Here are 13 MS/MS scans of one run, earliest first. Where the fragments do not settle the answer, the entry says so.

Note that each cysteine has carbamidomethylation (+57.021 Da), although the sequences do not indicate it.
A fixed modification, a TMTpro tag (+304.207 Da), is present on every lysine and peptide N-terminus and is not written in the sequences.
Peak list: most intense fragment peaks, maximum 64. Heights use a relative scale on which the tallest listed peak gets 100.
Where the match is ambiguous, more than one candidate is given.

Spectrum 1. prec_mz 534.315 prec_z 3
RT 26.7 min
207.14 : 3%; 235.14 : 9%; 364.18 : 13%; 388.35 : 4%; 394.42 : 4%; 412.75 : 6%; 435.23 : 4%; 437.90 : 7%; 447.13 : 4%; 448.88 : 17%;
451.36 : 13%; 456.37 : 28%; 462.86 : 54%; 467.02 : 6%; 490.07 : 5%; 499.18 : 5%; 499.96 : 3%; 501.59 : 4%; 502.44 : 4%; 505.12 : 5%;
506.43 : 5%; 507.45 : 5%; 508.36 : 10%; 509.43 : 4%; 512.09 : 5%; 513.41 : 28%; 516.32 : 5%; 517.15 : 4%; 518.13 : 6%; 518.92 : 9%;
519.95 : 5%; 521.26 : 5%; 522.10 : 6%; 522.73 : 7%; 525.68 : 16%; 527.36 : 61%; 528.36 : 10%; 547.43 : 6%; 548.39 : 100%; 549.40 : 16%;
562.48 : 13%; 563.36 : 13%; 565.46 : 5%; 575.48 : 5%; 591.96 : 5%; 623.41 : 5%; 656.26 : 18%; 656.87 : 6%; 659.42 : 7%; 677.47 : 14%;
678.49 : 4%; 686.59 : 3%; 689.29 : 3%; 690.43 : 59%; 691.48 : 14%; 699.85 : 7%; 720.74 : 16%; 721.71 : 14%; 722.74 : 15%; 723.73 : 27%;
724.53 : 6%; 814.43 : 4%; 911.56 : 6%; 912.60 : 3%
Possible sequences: {"TGVQPHEPK": "99%"}
PTMs: only the fixed ones; Monoisotopic mass: 1599.9230 Da; Protein: Tectonin beta-propeller repeat-containing protein 1 (TECPR1, Q7Z6L1); Organism: Homo sapiens; Residues whose order the peaks leave open: T1-V3
Explained peaks: 548.39: y2, 527.36: b7++, 690.43: b4, 462.86: b6++, 456.37: y5++, 549.40: y2 iso1, 677.47: y3, 691.48: b4 iso1, 451.36: y1, 562.48: b3, 659.42: y3-H2O, 911.56: y5, 814.43: y4, 678.49: y3 iso1, 912.60: y5 iso1

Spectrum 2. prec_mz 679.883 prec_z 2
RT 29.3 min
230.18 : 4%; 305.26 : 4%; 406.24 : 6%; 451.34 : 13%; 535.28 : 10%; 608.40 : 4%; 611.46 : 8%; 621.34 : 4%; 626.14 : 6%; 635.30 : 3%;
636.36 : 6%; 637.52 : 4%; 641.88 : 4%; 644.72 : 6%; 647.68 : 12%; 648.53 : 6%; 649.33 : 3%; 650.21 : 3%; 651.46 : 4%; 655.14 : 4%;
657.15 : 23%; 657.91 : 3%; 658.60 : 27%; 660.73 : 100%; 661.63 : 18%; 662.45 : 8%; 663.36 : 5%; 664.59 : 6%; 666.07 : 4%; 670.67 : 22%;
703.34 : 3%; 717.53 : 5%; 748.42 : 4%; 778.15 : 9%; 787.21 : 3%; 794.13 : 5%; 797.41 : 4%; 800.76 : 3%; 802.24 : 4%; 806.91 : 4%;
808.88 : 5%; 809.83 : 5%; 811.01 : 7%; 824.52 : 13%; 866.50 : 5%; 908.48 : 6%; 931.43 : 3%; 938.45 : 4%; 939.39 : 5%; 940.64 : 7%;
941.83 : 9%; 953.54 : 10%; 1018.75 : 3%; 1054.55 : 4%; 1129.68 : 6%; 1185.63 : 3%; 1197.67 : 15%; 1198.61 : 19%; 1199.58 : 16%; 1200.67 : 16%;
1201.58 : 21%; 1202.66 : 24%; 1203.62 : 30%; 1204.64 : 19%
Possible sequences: {"TEGGVCK": "90%"}
PTMs: only the fixed ones; Monoisotopic mass: 1357.7521 Da; Protein: Tripartite motif-containing protein 67 (TRIM67, Q6ZTA4); Organism: Homo sapiens; Residues whose order the peaks leave open: none
Explained peaks: 670.67: prec-H2O++, 824.52: y5, 451.34: y1, 953.54: y6, 535.28: b2, 611.46: y2, 908.48: b6, 406.24: b1, 748.42: b5, 621.34: a4, 649.33: b4

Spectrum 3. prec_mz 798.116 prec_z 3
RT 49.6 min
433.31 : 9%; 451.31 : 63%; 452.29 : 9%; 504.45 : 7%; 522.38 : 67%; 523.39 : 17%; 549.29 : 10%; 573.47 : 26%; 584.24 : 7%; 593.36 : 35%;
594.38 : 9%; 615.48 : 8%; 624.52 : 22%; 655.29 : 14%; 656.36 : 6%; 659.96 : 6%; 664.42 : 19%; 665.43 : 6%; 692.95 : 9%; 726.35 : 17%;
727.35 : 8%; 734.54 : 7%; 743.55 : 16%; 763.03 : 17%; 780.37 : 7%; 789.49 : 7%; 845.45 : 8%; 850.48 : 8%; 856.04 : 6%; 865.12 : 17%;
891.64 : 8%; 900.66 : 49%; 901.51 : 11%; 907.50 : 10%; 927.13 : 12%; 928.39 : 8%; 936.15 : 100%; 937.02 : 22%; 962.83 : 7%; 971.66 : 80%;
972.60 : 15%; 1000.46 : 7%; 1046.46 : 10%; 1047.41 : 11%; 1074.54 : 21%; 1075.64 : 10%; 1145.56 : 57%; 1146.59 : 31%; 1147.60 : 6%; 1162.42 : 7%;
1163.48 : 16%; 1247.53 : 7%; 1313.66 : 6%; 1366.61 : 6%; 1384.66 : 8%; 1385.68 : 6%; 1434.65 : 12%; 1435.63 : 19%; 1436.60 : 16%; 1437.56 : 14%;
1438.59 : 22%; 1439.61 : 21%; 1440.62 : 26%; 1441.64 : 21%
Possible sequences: {"LEVAQTQAPAATGGEAAAK": "99%"}
PTMs: only the fixed ones; Monoisotopic mass: 2391.3255 Da; Protein: Protein AHNAK2 (AHNAK2, Q8IVF2); Organism: Homo sapiens; Residues whose order the peaks leave open: L1-Q5, T6-Q7, P9-A10, G14-E15
Explained peaks: 936.15: b17++, 971.66: b18++, 522.38: y2, 451.31: y1, 1145.56: b8, 900.66: b16++, 593.36: y3, 1146.59: b8 iso1, 573.47: b8++, 624.52: y11++, 1074.54: b7, 664.42: y4, 523.39: y2 iso1, 763.03: b13-H2O++, 865.12: b15++ or y16-H2O++, 743.55: b12++, 927.13: b17-H2O++, 907.50: y7, 1075.64: b7 iso1, 692.95: b11++, 433.31: y1-H2O, 594.38: y3 iso1, 452.29: y1 iso1, 845.45: b5, 850.48: y6, 1384.66: b11, 891.64: b16-H2O++, 615.48: y11-H2O++, 1247.53: y11, 734.54: b12-H2O++, 1385.68: b11 iso1, 659.96: y12++, 1313.66: b10, 665.43: y4 iso1, 856.04: b15-H2O++

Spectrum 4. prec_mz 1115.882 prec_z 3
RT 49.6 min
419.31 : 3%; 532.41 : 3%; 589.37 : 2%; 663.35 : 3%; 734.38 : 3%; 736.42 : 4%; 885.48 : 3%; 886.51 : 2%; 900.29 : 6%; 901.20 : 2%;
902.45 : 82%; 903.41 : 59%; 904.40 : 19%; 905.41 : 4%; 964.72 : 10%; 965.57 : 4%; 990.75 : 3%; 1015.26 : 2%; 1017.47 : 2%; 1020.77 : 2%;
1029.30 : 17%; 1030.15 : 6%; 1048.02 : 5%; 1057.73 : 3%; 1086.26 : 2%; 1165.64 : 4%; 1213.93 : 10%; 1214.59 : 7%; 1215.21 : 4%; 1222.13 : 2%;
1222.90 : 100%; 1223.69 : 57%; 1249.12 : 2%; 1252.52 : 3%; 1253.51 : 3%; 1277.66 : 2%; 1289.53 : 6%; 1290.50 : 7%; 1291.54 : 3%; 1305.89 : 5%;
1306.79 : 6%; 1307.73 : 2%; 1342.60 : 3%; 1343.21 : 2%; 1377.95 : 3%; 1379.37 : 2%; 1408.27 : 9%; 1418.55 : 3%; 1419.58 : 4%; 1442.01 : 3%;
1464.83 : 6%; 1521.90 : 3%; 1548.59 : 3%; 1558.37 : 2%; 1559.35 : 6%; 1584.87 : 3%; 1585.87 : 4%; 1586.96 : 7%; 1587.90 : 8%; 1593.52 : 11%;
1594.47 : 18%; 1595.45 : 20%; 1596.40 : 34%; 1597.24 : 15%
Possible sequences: {"NLGFGGGSEENKEEGGASDPAAAQGMTR": "99%"}
PTMs: only the fixed ones; Monoisotopic mass: 3344.6188 Da; Protein: Complexin-4 (CPLX4, Q7Z7G2); Organism: Homo sapiens; Residues whose order the peaks leave open: G5-E10, K12-E13, G16-S18, P20-A21, Q24-R28
Explained peaks: 1222.90: b19++, 902.45: y9, 903.41: y9 iso1, 1029.30: b14++, 964.72: b13++, 1213.93: b19-H2O++, 1214.59: y13-H2O, 1289.53: y14, 1306.79: b21++, 1305.89: y24++, 736.42: b4, 1057.73: b15++, 419.31: b1, 1252.52: b10, 885.48: y9-NH3, 1253.51: b10 iso1, 1377.95: b23++, 1418.55: y15, 734.38: y7, 663.35: y6, 532.41: b2, 990.75: y17++, 1379.37: y25++, 589.37: b3, 1017.47: y10

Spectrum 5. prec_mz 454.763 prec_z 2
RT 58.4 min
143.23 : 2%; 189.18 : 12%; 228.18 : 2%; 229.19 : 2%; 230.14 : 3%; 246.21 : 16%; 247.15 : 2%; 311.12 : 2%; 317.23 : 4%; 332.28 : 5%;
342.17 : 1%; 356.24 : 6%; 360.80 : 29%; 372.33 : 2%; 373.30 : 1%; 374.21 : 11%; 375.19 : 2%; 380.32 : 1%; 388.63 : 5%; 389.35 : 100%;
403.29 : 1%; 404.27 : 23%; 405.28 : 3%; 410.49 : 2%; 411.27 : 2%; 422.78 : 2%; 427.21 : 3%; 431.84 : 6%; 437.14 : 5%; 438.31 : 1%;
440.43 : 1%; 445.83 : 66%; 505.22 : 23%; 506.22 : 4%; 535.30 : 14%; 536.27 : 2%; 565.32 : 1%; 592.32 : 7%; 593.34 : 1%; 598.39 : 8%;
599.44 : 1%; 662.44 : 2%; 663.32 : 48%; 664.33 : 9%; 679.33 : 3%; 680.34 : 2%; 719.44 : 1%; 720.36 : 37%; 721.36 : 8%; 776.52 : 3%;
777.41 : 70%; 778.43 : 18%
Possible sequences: {"VMGAGGL": "99%"}
PTMs: only the fixed ones; Monoisotopic mass: 907.5122 Da; Protein: Isoform GARP2 of Cyclic nucleotide-gated channel beta-1 (CNGB1, Q14028-3); Organism: Homo sapiens; Residues whose order the peaks leave open: none
Explained peaks: 777.41: b6, 445.83: prec-H2O++, 663.32: b4, 720.36: b5, 404.27: b1, 505.22: y6, 778.43: b6 iso1, 246.21: y3, 535.30: b2, 189.18: y2, 374.21: y5, 664.33: b4 iso1, 721.36: b5 iso1, 592.32: b3, 356.24: y5-H2O, 506.22: y6 iso1, 317.23: y4, 405.28: b1 iso1, 536.27: b2 iso1, 375.19: y5 iso1, 593.34: b3 iso1

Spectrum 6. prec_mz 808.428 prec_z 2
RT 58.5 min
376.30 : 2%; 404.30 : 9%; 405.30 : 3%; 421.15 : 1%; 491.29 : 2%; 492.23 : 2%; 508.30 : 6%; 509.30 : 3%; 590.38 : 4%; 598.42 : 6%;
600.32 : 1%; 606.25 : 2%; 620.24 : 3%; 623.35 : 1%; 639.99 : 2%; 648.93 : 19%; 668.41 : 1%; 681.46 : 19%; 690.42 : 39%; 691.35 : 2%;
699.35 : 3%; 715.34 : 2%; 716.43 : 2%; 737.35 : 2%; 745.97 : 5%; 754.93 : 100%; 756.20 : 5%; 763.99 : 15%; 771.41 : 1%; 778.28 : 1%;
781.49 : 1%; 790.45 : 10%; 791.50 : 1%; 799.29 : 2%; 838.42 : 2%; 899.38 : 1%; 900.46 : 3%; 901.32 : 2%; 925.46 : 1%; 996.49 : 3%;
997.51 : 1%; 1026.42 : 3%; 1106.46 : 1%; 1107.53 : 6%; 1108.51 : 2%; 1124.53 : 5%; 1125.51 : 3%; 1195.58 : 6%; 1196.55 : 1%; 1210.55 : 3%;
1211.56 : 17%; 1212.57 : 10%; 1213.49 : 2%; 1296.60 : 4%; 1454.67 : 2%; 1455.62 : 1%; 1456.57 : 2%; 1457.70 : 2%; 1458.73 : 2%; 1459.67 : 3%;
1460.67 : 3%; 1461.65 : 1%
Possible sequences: {"SVVFTSAQATTEA": "90%"}
PTMs: only the fixed ones; Monoisotopic mass: 1614.8426 Da; Protein: Carbonic anhydrase 14 (CA14, Q9ULX7); Organism: Homo sapiens; Residues whose order the peaks leave open: S1-V2, T11-A13
Explained peaks: 1195.58: b9, 1124.53: b8, 1296.60: b10, 590.38: b3, 1026.42: y10, 996.49: b7, 620.24: y6, 838.42: b5, 737.35: b4, 799.29: prec-H2O++, 491.29: b2, 925.46: b6, 997.51: b7 iso1, 421.15: y4, 1196.55: b9 iso1

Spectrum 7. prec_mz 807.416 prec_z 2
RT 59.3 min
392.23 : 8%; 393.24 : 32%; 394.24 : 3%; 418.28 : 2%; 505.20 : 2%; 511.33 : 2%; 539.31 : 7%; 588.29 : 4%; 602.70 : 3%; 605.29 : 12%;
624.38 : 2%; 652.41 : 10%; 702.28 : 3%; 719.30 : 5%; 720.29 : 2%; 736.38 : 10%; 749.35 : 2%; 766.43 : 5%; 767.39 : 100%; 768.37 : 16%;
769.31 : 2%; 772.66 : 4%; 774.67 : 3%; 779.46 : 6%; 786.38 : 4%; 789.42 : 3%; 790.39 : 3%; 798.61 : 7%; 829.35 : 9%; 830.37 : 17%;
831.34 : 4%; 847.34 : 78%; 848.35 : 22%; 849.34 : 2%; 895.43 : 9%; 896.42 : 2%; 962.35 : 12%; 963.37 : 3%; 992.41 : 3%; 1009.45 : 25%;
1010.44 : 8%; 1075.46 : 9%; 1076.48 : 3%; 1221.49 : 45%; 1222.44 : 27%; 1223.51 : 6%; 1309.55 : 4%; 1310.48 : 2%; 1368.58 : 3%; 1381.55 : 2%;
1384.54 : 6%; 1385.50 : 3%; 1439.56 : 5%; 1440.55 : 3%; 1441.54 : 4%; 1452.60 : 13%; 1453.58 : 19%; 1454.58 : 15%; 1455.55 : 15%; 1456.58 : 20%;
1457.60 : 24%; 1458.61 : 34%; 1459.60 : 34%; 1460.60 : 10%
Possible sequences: {"SFLDQNPDFAR": "99%"}
PTMs: only the fixed ones; Monoisotopic mass: 1612.8170 Da; Protein: Rod cGMP-specific 3',5'-cyclic phosphodiesterase subunit beta (PDE6B, P35913); Organism: Homo sapiens; Residues whose order the peaks leave open: P7-D8
Explained peaks: 767.39: b4, 847.34: y7, 1221.49: b8, 393.24: y3, 1009.45: b6, 848.35: y7 iso1, 830.37: y7-NH3, 768.37: b4 iso1, 605.29: y5, 962.35: y8, 652.41: b3, 895.43: b5, 829.35: y7-H2O, 1075.46: y9, 1010.44: b6 iso1, 392.23: b1, 539.31: b2, 1439.56: b10, 719.30: y6, 588.29: y5-NH3, 831.34: y7-NH3 iso1, 963.37: y8 iso1, 702.28: y6-NH3, 992.41: b6-NH3, 1440.55: b10 iso1, 394.24: y3 iso1, 1076.48: y9 iso1, 1368.58: b9, 896.42: b5 iso1, 624.38: a3, 511.33: a2, 749.35: b4-H2O, 720.29: y6 iso1

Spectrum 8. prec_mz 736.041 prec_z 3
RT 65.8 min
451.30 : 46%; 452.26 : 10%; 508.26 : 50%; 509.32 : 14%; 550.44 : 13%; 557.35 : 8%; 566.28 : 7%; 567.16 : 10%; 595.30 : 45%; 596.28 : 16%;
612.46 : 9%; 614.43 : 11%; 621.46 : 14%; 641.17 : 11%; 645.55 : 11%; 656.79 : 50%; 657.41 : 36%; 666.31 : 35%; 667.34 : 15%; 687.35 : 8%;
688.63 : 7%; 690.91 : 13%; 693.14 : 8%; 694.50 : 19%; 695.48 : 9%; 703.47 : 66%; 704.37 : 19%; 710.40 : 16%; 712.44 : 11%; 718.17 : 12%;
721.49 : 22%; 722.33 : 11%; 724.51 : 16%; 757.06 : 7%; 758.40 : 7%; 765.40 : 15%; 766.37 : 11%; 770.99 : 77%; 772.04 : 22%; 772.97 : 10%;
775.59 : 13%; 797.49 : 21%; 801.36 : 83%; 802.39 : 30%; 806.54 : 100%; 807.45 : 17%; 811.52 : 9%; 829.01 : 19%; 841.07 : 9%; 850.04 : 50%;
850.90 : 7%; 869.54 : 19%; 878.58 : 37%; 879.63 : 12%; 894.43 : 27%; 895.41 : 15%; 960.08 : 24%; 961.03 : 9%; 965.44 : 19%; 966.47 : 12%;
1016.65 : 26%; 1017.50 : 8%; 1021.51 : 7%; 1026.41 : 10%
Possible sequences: {"DFYAPQSQAEVASGYLR": "99%"}
PTMs: only the fixed ones; Monoisotopic mass: 2205.1027 Da; Protein: Oxygen-regulated protein 1 (RP1, P56715); Organism: Homo sapiens; Residues whose order the peaks leave open: D1-A4, P5-Q6, S7-Q8
Explained peaks: 806.54: b12++, 801.36: b4, 770.99: b11++, 703.47: y13++, 656.79: b9++, 850.04: b13++, 508.26: y4, 451.30: y3, 595.30: y5, 878.58: b14++, 666.31: y6, 802.39: b4 iso1, 894.43: y8, 1016.65: b16++, 960.08: b15++, 721.49: b10++, 965.44: y9, 596.28: y5 iso1, 667.34: y6 iso1, 765.40: y7, 895.41: y8 iso1, 509.32: y4 iso1, 621.46: b8++, 966.47: y9 iso1, 1026.41: b6, 452.26: y3 iso1

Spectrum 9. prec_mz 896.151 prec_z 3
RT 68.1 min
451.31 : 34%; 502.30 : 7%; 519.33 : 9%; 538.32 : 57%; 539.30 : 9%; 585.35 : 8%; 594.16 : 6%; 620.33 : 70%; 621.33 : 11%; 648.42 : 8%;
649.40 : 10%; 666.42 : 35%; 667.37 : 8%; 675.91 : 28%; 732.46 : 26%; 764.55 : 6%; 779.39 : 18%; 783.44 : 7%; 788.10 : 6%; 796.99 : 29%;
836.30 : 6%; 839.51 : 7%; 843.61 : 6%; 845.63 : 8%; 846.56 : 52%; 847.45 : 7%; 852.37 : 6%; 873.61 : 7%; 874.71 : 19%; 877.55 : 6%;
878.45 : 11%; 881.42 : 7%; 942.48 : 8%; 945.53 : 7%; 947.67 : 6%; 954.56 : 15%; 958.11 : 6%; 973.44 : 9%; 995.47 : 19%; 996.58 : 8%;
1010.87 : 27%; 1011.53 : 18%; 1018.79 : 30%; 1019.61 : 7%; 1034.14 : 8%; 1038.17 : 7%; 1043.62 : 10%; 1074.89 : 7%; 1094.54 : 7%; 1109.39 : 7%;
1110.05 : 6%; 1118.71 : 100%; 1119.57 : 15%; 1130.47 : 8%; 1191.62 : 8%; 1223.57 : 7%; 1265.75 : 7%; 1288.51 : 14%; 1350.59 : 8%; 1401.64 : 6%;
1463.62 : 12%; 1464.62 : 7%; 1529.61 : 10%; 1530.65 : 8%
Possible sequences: {"DVTPPQTSGYIEVTDLQSK": "99%"}
PTMs: only the fixed ones; Monoisotopic mass: 2685.4358 Da; Protein: von Willebrand factor A domain-containing protein 8 (VWA8, A3KMH1); Organism: Homo sapiens; Residues whose order the peaks leave open: D1-V2, P4-Q6, G9-Y10, T14-D15
Explained peaks: 1118.71: b18++, 620.33: b3, 538.32: y2, 846.56: b13++, 666.42: y3, 451.31: y1, 796.99: b12++, 675.91: b10++, 1010.87: b16++, 732.46: b11++, 995.47: y6, 779.39: y4, 954.56: b15++, 1463.62: b11, 621.33: b3 iso1, 1043.62: b7, 649.40: y3-NH3, 539.30: y2 iso1, 519.33: b2, 585.35: b9-H2O++, 1034.14: y16++, 648.42: y3-H2O, 996.58: y6 iso1, 667.37: y3 iso1, 1130.47: b8, 942.48: b6, 1350.59: b10, 1223.57: y8, 945.53: b15-H2O++, 1094.54: y7, 1464.62: b11 iso1, 877.55: y5-NH3, 788.10: b12-H2O++

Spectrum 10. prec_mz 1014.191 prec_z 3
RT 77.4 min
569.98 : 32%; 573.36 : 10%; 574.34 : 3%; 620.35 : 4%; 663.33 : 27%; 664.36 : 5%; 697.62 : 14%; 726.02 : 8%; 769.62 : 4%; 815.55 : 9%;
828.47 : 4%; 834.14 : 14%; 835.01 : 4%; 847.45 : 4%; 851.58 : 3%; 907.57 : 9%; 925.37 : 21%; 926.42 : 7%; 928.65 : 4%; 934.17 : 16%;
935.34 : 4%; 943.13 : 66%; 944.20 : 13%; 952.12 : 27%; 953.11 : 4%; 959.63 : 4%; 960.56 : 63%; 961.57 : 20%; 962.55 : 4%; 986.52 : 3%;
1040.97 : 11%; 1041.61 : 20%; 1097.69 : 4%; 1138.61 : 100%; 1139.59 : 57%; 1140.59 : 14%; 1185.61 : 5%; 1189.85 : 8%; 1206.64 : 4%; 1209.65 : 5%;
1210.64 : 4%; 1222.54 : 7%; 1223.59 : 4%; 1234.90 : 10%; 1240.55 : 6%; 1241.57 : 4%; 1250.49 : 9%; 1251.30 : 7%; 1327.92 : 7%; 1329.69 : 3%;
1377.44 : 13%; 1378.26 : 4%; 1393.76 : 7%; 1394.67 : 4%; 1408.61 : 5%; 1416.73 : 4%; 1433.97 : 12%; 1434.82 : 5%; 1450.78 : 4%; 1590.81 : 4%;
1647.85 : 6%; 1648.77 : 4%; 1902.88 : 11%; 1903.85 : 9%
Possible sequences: {"AGTEPSLPQGSSSSGPSAPPEEIWVLR": "99%"}
PTMs: only the fixed ones; Monoisotopic mass: 3039.5474 Da; Protein: Caskin-1 (CASKIN1, Q8WXD9); Organism: Homo sapiens; Residues whose order the peaks leave open: A1-E4, P5-S6, P8-Q9, G10-S11, P16-S17, P20-E21, E22-I23, W24-V25
Explained peaks: 1138.61: y9, 943.13: b18-H2O++, 960.56: b7, 1139.59: y9 iso1, 569.98: y9++, 952.12: b18++, 663.33: b4, 961.57: b7 iso1, 1041.61: y8, 697.62: y12++, 1377.44: b25++, 1433.97: b26++, 1902.88: b18, 1040.97: y20++, 573.36: y4, 1234.90: b23++, 815.55: y6, 907.57: b17-H2O++, 1903.85: b18 iso1, 726.02: y13++, 1189.85: y23++, 1393.76: y12, 1647.85: b15, 1209.65: y10, 664.36: b4 iso1, 1185.61: b9, 1394.67: y12 iso1, 847.45: b6, 1590.81: b14, 1210.64: y10 iso1, 1416.73: b12, 928.65: y18++, 1648.77: b15 iso1, 769.62: y14++, 1450.78: y13, 1097.69: y21++, 574.34: y4 iso1, 1329.69: b11

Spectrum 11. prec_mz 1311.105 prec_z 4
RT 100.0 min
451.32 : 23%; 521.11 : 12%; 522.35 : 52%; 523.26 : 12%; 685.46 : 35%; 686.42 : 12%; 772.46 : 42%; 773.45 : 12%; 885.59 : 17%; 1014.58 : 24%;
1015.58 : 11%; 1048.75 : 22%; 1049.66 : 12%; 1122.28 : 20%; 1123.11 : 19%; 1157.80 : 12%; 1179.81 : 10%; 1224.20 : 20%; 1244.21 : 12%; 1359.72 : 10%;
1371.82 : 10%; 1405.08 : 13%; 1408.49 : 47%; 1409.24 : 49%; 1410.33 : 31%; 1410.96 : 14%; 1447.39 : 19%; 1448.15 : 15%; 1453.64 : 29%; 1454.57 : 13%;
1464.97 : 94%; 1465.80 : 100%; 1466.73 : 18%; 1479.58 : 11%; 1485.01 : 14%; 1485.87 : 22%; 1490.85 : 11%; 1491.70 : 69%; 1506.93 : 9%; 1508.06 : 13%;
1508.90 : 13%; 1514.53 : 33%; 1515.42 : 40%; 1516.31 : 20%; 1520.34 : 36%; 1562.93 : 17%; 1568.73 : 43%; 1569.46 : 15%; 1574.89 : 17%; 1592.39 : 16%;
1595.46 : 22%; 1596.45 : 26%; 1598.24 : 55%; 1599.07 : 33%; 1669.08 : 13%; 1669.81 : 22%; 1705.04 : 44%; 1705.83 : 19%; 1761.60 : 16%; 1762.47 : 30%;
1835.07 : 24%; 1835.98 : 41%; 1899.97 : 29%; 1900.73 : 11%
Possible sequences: {"TCNCETEDYGEKFDENDVITCFANFESDEVELSYAK": "90%"}
PTMs: only the fixed ones; Monoisotopic mass: 5240.3882 Da; Protein: Heterogeneous nuclear ribonucleoprotein U (HNRNPU, Q00839); Organism: Homo sapiens; Residues whose order the peaks leave open: T1-K12, N16-V18, A23-N24, F25-V30
Explained peaks: 1464.97: b19++, 522.35: y2, 1408.49: b18++, 772.46: y4, 1515.42: b20++, 685.46: y3, 1835.07: b25++ or y13, 1014.58: y6, 451.32: y1, 1595.46: b21++, 1048.75: b12++, 1122.28: b13++, 885.59: y5, 1761.60: b24++, 1669.08: b22++, 1244.21: b15++, 523.26: y2 iso1, 1157.80: y17++, 686.42: y3 iso1, 773.45: y4 iso1, 1015.58: y6 iso1, 1179.81: b14++

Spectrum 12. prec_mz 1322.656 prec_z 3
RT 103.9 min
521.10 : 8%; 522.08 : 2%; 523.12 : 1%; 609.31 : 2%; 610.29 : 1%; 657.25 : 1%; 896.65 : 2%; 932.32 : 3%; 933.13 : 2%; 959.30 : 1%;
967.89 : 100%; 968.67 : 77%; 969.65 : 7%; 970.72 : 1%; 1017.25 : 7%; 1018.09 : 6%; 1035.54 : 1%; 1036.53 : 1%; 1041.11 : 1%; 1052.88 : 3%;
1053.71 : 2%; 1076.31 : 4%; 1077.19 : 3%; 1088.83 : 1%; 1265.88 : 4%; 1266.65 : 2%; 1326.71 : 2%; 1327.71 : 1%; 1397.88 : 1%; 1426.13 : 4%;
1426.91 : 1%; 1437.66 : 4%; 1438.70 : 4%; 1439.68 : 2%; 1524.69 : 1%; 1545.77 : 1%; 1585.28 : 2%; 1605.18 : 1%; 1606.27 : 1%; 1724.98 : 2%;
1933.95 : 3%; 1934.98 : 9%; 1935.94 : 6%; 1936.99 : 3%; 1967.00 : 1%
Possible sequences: {"DEQDGASAETEPWAAAVPPEWVPIIQQDIQSQR": "60%"}
Explained peaks: 967.89: y16++ or b16++, 521.10: a2, 1437.66: b11, 1438.70: b11 iso1, 1426.13: b24++, 1052.88: y18++

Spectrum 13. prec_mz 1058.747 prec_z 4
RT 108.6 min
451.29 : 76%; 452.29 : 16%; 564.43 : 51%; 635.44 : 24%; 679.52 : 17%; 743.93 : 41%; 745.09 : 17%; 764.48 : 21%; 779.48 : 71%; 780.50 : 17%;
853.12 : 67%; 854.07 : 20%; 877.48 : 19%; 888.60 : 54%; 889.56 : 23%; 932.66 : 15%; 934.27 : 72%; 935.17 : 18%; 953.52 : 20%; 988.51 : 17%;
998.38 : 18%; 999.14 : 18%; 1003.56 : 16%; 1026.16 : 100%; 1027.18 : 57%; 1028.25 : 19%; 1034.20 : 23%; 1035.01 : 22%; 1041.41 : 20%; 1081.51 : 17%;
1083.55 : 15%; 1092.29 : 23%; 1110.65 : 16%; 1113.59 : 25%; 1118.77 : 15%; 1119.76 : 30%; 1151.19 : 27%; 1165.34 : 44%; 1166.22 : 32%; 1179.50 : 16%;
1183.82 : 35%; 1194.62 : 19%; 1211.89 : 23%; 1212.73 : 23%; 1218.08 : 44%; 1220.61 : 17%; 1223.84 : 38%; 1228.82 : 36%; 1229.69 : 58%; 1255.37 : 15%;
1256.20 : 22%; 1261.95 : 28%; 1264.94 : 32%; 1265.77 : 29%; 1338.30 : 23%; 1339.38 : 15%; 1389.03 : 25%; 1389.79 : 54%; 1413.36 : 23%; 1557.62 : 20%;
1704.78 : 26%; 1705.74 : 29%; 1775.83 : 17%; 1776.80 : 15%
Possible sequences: {"GAGCSSEQFEEAFAQFDAEGDGTVDAENMLEALK": "90%"}
PTMs: only the fixed ones; Monoisotopic mass: 4230.9495 Da; Protein: Zinc finger ZZ-type and EF-hand domain-containing protein 1 (ZZEF1, O43149); Organism: Homo sapiens; Residues whose order the peaks leave open: G1-E7, F9-E10, F16-D17, A18-E19, G20-M29
Explained peaks: 451.29: y1, 934.27: y15++, 779.48: b12++, 853.12: b13++, 888.60: b14++, 564.43: y2, 1165.34: y19++, 743.93: b11++, 1228.82: b9 or y20++, 1183.82: b19++, 1264.94: y21++, 1704.78: b13 or y28++, 635.44: y3, 1338.30: y22++, 1034.20: y17++, 764.48: y4, 953.52: b7, 1557.62: b12, 877.48: y5, 1081.51: b8, 1775.83: b14, 679.52: b10++, 452.29: y1 iso1, 1083.55: b17++, 1776.80: b14 iso1

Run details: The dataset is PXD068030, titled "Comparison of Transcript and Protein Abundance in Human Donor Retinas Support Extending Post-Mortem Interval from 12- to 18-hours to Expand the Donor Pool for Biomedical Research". Sample organism: Homo sapiens. Digest: trypsin. Data were collected with CID fragmentation on Orbitrap Eclipse. Fragment masses are of low resolution, good to about 0.5 m/z.